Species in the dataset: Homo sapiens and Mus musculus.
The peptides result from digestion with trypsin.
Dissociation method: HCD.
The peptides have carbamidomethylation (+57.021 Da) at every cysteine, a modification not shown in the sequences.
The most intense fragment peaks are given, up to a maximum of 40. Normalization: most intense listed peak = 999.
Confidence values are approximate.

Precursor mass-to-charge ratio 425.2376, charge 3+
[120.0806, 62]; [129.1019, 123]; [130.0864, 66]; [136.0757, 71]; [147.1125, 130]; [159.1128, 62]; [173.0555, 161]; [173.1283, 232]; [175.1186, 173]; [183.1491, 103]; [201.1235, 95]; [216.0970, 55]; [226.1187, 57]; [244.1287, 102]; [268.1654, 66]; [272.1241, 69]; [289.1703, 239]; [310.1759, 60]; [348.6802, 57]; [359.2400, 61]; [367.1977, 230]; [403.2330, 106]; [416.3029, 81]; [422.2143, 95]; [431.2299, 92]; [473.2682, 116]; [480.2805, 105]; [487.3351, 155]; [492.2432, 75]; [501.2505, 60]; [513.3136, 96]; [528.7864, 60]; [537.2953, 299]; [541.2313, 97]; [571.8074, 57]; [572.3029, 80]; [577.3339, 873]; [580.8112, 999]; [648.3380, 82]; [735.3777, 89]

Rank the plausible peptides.
LSQFREPLQR - 0.99

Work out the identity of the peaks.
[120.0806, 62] [F immonium]; [129.1019, 123] [?]; [130.0864, 66] [?]; [136.0757, 71] [?]; [147.1125, 130] [?]; [159.1128, 62] [?]; [173.0555, 161] [?]; [173.1283, 232] [a2]; [175.1186, 173] [y1]; [183.1491, 103] [?]; [201.1235, 95] [b2]; [216.0970, 55] [?]; [226.1187, 57] [?]; [244.1287, 102] [?]; [268.1654, 66] [?]; [272.1241, 69] [?]; [289.1703, 239] [?]; [310.1759, 60] [?]; [348.6802, 57] [?]; [359.2400, 61] [?]; [367.1977, 230] [?]; [403.2330, 106] [?]; [416.3029, 81] [?]; [422.2143, 95] [?]; [431.2299, 92] [?]; [473.2682, 116] [y7^2]; [480.2805, 105] [?]; [487.3351, 155] [?]; [492.2432, 75] [?]; [501.2505, 60] [?]; [513.3136, 96] [y4]; [528.7864, 60] [y8-NH3^2]; [537.2953, 299] [y8^2]; [541.2313, 97] [?]; [571.8074, 57] [y9-H2O^2]; [572.3029, 80] [y9-NH3^2]; [577.3339, 873] [?]; [580.8112, 999] [y9^2]; [648.3380, 82] [?]; [735.3777, 89] [?]

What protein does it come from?
Methionine--tRNA ligase, mitochondrial (Mars2, Q499X9, Mus musculus), residues 208 to 217.

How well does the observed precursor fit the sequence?
The m/z calculates to 425.2386, so the error is -2.3 ppm.

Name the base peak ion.
The m/z 580.8112 peak is y9^2, meaning the last 9 residues (SQFREPLQR), charge 2+.